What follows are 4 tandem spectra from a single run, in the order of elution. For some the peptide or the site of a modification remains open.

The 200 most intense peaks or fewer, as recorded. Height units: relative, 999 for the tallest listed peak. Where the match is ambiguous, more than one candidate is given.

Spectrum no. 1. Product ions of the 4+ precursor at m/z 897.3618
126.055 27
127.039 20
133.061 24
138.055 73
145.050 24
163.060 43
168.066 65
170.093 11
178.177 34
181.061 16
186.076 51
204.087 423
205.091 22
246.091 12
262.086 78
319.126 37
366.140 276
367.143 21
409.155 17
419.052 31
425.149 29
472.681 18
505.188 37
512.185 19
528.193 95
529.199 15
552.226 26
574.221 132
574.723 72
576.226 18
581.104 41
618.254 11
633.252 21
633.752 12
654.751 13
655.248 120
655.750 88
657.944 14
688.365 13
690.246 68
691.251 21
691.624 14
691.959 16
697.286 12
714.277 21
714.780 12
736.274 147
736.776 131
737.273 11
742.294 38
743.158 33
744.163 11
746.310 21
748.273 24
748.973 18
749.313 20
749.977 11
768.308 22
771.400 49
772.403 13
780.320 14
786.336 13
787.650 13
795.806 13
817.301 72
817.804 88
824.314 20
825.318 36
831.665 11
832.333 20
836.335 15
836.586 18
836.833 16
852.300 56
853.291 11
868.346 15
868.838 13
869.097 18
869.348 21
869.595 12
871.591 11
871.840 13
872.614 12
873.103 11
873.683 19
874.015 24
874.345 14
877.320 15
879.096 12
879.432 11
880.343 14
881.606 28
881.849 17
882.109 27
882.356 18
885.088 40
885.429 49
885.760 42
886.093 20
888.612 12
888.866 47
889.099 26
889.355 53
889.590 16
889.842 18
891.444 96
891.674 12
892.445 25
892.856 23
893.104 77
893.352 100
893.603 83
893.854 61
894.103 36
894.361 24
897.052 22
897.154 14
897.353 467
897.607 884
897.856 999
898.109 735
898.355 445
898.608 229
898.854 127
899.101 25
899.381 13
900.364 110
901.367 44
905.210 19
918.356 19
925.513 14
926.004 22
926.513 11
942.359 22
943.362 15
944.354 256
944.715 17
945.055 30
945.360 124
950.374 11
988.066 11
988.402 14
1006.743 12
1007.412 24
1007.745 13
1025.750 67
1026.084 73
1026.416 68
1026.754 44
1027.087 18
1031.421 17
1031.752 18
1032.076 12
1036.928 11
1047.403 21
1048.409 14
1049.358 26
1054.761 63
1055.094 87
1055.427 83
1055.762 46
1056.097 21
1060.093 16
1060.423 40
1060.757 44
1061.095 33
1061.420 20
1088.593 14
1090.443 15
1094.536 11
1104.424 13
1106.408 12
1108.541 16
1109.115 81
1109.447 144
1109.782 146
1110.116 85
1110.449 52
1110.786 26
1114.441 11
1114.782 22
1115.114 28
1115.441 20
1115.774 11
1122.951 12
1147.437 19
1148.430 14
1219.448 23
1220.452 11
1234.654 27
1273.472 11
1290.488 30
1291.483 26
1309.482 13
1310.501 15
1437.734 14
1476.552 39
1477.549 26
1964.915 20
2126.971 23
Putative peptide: no peptide assigned

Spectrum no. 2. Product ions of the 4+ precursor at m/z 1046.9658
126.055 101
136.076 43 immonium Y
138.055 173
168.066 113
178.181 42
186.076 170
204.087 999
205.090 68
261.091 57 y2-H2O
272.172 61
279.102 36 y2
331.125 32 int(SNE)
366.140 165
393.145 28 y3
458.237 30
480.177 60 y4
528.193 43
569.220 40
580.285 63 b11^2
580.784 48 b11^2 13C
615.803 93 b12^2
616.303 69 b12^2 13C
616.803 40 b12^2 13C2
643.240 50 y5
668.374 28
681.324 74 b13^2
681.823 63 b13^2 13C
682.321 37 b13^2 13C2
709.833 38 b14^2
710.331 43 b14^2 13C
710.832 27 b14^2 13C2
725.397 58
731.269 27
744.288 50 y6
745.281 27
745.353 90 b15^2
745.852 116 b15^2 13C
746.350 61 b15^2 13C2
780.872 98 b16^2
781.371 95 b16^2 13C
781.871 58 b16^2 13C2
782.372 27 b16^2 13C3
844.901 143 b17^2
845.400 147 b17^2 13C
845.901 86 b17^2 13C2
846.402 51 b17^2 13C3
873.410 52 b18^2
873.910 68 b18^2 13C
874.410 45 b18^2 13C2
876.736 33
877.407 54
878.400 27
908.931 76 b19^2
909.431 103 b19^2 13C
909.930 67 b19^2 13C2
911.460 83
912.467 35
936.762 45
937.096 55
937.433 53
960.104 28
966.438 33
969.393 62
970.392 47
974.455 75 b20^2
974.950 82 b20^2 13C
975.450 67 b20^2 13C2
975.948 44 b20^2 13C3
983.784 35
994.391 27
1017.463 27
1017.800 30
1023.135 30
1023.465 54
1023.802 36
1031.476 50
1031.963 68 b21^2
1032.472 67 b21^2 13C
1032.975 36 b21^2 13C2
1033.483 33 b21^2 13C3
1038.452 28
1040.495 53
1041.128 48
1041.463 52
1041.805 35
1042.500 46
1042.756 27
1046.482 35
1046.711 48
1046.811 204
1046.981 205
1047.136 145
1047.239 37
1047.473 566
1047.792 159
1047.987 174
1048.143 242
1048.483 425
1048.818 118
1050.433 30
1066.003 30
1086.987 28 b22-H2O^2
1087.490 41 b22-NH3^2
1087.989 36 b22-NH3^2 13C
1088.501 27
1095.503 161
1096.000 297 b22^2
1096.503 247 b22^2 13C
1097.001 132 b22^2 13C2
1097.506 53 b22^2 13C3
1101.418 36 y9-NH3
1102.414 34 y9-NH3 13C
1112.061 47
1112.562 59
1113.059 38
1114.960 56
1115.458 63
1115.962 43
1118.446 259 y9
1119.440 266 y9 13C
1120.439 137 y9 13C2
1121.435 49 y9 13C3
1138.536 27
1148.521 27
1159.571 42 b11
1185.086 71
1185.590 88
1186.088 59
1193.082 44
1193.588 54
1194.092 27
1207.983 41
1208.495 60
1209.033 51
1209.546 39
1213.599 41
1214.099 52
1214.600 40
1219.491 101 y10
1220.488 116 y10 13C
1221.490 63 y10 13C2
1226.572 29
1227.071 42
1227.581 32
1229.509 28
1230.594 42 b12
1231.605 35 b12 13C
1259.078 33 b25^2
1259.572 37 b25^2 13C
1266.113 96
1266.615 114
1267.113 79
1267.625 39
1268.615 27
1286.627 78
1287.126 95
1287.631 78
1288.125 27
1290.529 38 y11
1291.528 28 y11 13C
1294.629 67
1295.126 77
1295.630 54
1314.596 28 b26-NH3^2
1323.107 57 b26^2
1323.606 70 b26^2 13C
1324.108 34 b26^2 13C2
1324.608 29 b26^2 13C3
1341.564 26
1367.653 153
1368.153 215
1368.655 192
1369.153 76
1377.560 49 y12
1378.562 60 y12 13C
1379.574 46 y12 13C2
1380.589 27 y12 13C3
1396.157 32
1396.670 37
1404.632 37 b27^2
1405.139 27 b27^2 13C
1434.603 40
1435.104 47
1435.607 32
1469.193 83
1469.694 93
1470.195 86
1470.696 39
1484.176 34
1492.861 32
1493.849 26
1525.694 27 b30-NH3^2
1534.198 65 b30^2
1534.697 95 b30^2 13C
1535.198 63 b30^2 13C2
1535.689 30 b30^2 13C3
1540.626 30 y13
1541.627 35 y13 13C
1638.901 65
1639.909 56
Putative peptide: NPHVQQAAQNAAMGAAQGAMN(+0.98)QPQTQYSATPNYTYSNEM (confidence 35%); NPHVQQAAQNAAMGAAQGAMNQPQ(+0.98)TQYSATPNYTYSNEM (confidence 30%); NPHVQQAAQNAAMGAAQGAMNQ(+0.98)PQTQYSATPNYTYSNEM (confidence 20%); NPHVQQAAQNAAMGAAQGAMNQPQTQ(+0.98)YSATPNYTYSNEM (confidence 10%)

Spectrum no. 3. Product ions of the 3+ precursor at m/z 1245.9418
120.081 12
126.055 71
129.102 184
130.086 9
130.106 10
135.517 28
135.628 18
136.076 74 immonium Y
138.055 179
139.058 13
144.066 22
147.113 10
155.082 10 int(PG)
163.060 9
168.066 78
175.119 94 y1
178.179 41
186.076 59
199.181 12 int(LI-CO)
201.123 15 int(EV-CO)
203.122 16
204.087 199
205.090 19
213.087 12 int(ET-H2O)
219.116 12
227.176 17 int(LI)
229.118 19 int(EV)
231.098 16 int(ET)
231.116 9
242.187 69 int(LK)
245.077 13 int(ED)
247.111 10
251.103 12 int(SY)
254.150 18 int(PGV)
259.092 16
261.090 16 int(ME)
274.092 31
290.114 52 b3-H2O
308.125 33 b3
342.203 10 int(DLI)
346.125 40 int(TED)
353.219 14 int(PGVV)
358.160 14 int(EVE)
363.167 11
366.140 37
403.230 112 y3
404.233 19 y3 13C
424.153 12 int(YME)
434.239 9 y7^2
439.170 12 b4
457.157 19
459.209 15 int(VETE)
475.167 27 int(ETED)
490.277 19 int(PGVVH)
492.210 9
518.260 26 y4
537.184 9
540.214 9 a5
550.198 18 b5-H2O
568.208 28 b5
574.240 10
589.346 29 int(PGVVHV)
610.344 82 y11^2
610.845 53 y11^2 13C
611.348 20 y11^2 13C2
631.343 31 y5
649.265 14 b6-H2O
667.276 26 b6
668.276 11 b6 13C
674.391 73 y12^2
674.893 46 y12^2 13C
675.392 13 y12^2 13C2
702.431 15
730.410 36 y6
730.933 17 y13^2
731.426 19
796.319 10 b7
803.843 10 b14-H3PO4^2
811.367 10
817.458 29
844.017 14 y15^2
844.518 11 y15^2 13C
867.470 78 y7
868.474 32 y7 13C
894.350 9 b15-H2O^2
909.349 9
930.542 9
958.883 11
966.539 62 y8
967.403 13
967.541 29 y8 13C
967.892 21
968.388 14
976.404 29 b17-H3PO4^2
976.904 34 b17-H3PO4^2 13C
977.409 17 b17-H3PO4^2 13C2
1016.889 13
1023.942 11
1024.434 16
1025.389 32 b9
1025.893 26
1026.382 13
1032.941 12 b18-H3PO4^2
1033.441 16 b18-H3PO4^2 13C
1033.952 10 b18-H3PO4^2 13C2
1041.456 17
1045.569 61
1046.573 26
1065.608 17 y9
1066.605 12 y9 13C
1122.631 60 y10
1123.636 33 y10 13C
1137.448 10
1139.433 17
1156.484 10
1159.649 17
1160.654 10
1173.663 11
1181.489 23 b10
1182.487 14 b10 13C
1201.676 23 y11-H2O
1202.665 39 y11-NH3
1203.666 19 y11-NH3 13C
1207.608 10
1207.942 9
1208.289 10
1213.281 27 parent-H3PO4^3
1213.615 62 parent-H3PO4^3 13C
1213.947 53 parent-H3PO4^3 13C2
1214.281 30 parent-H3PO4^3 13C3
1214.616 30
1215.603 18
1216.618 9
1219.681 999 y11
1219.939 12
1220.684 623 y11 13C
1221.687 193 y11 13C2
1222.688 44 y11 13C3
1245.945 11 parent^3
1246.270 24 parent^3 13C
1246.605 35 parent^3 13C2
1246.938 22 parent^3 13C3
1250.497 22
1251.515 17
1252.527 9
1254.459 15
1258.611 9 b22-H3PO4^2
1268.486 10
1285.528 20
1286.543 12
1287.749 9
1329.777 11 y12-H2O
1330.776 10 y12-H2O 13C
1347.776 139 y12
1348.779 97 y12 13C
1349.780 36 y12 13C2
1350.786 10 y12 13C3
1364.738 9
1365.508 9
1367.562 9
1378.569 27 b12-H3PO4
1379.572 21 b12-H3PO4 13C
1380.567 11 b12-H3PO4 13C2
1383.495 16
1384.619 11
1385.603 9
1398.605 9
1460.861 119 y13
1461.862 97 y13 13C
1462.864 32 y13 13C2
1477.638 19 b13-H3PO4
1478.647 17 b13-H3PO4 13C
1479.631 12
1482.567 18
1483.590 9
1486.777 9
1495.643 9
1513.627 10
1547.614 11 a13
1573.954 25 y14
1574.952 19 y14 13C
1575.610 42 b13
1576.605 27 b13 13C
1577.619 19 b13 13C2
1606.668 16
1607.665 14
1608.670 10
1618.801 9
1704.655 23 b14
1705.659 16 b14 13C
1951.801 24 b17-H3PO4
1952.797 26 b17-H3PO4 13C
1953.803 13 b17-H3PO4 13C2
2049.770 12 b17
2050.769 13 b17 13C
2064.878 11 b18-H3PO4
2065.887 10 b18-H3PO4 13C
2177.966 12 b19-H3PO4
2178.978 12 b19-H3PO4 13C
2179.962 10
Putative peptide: GSYMEVEDNRS(+79.97)QVETEDLILKPGVVHVIDIDR (confidence 98%)

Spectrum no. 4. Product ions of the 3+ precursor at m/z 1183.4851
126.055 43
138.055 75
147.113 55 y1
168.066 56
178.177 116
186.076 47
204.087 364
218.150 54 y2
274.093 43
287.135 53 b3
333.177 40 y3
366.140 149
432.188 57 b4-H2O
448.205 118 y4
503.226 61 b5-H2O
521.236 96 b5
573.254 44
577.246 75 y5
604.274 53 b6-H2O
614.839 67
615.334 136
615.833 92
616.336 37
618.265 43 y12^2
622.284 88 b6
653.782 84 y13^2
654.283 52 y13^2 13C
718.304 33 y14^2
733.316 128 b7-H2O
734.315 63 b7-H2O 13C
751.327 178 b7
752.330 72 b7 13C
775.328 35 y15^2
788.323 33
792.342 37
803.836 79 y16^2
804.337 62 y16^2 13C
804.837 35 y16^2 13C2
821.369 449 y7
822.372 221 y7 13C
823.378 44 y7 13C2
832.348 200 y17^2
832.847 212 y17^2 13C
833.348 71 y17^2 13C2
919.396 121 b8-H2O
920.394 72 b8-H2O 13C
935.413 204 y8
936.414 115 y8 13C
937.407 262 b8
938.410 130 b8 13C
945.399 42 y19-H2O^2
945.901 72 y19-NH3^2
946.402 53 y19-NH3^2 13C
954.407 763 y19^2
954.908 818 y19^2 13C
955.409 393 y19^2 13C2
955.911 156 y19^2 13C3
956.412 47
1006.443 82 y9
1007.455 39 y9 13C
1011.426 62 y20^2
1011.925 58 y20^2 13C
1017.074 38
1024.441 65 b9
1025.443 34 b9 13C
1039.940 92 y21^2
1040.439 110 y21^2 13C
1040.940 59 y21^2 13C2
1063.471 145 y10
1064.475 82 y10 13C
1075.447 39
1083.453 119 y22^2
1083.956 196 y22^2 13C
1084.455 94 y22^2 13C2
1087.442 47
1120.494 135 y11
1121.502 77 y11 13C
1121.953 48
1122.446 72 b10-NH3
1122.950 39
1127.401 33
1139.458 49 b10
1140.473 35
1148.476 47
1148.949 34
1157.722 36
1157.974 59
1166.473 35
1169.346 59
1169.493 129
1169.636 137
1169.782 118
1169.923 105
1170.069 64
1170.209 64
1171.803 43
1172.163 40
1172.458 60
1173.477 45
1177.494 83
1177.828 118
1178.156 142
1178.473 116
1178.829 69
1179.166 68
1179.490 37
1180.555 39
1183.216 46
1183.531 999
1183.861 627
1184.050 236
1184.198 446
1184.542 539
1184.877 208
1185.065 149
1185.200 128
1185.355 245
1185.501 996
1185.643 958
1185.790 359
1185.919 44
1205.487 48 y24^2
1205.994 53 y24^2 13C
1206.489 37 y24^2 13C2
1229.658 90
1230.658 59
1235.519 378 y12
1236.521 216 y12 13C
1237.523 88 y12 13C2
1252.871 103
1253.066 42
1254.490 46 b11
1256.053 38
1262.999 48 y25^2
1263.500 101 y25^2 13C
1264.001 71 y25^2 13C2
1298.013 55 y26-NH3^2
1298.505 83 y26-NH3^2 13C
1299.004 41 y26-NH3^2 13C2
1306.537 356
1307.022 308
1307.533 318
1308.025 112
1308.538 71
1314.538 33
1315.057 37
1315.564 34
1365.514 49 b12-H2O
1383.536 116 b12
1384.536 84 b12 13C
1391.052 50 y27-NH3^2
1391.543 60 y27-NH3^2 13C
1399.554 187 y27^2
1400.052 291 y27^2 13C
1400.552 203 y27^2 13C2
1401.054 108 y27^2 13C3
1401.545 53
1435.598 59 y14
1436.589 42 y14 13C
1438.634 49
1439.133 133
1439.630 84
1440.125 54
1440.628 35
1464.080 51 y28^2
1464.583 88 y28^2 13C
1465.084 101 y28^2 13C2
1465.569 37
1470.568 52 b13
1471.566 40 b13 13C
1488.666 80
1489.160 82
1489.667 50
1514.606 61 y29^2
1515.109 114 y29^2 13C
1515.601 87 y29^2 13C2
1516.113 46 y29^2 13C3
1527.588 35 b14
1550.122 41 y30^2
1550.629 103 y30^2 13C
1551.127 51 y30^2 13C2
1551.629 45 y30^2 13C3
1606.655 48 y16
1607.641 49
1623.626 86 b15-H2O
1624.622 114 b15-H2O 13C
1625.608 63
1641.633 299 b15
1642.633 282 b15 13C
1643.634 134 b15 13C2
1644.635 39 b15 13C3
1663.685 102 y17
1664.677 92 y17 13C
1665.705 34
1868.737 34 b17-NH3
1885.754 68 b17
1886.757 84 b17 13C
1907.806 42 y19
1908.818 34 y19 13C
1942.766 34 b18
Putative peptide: GQTYATEWSDDESGNPFGGNEAN(+0.98)GGANPFEDDAK (confidence 99%)

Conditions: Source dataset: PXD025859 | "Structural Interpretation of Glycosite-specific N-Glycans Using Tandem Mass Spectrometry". Sample conditions: organism: Mus musculus; material: brain; treatment: untreated; extract: MAX glycopeptide enrichment. Digestion protease: trypsin. Mass spectrometer Orbitrap Fusion Lumos, fragmentation HCD.